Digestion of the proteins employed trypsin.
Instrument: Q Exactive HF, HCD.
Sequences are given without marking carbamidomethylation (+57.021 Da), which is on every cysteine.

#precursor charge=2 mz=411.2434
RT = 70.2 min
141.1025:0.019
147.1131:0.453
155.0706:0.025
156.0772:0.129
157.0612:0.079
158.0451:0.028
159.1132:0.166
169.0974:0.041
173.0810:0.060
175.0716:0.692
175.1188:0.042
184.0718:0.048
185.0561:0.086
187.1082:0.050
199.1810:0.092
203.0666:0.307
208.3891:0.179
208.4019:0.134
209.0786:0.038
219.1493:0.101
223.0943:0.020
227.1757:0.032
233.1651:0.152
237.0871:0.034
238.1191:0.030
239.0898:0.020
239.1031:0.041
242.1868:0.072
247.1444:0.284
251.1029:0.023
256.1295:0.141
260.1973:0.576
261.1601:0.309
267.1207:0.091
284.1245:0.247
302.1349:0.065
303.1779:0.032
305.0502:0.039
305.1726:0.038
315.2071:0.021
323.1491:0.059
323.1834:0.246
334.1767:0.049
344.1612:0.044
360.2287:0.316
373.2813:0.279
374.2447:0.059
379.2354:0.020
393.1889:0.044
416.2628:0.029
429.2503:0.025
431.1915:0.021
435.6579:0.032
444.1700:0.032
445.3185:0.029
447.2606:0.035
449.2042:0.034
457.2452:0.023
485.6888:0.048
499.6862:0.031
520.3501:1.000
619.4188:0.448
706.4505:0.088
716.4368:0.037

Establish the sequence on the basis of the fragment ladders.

The neutral mass of the precursor (m/z 411.2434, 2+) is 820.472 Da.

y series (read from the C-terminus; start 19.018, water plus a proton):
y1 147.1131: +128.0953 = K
y2 260.1973: +113.0842 = L/I
y3 373.2813: +113.0840 = L/I
y4 520.3501: +147.0688 = F
y5 619.4188: +99.0687 = V
y6 706.4505: +87.0317 = S
Spacing between the final y ion and MH+: 115.03 = D

For the b series, read from the N-terminus and start from a proton (1.007):
b2 203.0666: +202.0593 = a gap that could be A + M, or D + S
b3 302.1349: +99.0683 = V
b4 449.2042: +147.0693 = F
MH+ minus water minus the last b ion: 354.26 = a gap (residues unknown)

The peptide comes out as DSVFLIK, calculated mass 820.469 Da. Telling L from I takes more than these masses.

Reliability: 99%
Peak labels:
* 520.3501 = y4
* 175.0716 = a2
* 260.1973 = y2
* 147.1131 = y1
* 619.4188 = y5
* 360.2287 = internal VFL
* 261.1601 = internal FL
* 203.0666 = b2
* 247.1444 = internal VF
* 373.2813 = y3
* 284.1245 = b3-H2O
* 159.1132 = internal SV-CO
* 233.1651 = internal FL-CO
* 219.1493 = internal VF-CO
* 199.1810 = internal LI-CO
* 706.4505 = y6
* 185.0561 = b2-H2O
* 242.1868 = y2-H2O
* 302.1349 = b3
* 374.2447 = internal FLI
* 187.1082 = internal SV
* 334.1767 = internal SVF
* 169.0974 = internal SV-H2O
* 447.2606 = internal SVFL
* 449.2042 = b4
* 227.1757 = internal LI
* 431.1915 = b4-H2O